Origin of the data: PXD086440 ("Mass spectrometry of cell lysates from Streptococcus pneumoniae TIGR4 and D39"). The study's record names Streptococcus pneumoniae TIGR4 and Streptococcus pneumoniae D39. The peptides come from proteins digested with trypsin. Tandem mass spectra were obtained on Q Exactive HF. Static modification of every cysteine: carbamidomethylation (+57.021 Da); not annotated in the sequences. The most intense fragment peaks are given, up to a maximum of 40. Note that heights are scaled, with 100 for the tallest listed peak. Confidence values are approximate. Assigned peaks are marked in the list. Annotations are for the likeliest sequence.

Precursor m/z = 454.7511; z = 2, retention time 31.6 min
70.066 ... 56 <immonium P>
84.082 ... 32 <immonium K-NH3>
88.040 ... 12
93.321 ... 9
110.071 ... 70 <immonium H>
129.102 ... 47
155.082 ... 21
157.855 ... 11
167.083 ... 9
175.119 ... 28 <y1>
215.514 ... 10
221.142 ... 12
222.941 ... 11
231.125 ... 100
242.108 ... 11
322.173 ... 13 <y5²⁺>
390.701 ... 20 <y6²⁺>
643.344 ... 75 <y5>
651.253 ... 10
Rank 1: KHPELER
How sure: high
Close rivals: -
Elemental formula: C39H65N13O12
Calculated monoisotopic mass: 907.4876 Da
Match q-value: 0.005
Source protein: Ergothioneine transporter EgtUBC (egtUBC, A0A0H2ZQB9)
Residues the ladder does not order: P3-E6